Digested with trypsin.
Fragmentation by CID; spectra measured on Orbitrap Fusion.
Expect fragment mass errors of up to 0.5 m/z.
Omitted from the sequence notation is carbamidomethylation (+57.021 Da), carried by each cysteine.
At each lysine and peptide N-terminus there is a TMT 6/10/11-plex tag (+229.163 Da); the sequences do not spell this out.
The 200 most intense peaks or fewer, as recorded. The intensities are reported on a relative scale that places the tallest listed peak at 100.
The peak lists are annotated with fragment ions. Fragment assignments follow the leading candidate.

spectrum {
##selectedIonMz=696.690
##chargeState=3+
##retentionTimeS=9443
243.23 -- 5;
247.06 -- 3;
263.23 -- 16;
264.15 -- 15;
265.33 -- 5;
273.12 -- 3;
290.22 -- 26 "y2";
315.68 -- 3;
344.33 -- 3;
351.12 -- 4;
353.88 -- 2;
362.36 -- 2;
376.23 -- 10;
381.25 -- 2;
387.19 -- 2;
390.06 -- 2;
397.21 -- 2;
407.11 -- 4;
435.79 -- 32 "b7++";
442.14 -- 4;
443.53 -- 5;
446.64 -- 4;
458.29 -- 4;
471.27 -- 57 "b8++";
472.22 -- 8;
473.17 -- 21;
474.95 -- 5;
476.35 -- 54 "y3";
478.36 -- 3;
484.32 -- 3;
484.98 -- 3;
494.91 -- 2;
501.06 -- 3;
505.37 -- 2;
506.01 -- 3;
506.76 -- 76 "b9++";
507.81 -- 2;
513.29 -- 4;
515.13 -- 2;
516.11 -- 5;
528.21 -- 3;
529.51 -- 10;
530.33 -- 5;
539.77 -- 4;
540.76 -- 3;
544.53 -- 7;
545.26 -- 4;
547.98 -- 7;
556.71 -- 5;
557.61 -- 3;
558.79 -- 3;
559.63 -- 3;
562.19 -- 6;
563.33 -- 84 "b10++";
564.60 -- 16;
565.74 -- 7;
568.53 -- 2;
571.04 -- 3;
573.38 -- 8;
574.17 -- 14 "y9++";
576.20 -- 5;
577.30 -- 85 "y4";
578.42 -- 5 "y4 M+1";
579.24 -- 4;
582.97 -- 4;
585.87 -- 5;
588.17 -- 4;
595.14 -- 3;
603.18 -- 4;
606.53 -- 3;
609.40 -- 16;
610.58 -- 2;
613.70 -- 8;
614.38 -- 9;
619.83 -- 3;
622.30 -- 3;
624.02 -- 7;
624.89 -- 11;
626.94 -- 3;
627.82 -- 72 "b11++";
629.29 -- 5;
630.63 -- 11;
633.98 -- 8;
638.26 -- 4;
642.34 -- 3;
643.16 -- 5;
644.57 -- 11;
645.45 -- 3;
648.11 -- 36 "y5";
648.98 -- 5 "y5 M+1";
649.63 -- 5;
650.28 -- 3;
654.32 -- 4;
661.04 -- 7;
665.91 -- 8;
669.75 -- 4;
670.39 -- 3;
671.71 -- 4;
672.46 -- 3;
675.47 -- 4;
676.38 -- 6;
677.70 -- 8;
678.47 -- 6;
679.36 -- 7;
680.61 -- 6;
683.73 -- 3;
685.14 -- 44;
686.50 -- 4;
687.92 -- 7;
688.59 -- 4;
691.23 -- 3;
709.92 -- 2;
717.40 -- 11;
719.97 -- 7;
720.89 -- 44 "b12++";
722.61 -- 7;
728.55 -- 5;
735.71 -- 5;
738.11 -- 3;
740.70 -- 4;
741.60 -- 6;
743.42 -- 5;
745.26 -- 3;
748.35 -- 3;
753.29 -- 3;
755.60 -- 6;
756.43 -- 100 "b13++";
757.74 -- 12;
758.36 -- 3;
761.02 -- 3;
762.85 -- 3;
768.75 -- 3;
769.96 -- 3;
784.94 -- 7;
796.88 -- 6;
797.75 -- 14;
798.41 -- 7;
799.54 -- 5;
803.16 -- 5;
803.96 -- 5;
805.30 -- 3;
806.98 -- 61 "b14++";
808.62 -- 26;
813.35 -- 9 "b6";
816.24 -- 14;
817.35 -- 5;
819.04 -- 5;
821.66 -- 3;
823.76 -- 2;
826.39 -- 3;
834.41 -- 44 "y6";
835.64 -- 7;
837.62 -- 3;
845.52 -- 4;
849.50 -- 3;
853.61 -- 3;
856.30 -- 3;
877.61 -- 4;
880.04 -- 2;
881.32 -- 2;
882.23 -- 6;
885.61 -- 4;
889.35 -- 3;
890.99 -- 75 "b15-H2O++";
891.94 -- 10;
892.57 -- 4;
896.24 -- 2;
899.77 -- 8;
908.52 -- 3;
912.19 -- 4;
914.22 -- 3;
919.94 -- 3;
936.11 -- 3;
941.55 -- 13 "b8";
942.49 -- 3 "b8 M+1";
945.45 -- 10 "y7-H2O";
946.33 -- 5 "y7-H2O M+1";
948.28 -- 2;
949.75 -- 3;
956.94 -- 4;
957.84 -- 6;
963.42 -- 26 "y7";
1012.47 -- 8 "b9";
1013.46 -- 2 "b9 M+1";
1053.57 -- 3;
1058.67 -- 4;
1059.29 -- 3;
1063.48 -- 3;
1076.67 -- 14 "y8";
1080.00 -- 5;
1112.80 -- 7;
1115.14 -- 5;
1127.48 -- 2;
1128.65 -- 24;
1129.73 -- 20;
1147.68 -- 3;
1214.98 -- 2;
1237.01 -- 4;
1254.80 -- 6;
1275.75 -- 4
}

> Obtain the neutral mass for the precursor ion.
Result 2087.048 Da; calc: (m/z − 1.00728) × 3.

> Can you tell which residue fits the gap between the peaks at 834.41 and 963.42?
It works out to 129.01, which fits glutamate (E) (residue mass 129.04).

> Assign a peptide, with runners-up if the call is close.
- CPAAALGAALEWATWDR (confidence 99%)

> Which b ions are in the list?
b6, b7, b8, b9, b10, b11, b12, b13 and b14.

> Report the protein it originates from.
NAD-dependent protein deacetylase Sirt2 (PAPYR_1070, A0ABQ8UTH4), residues 559 to 575.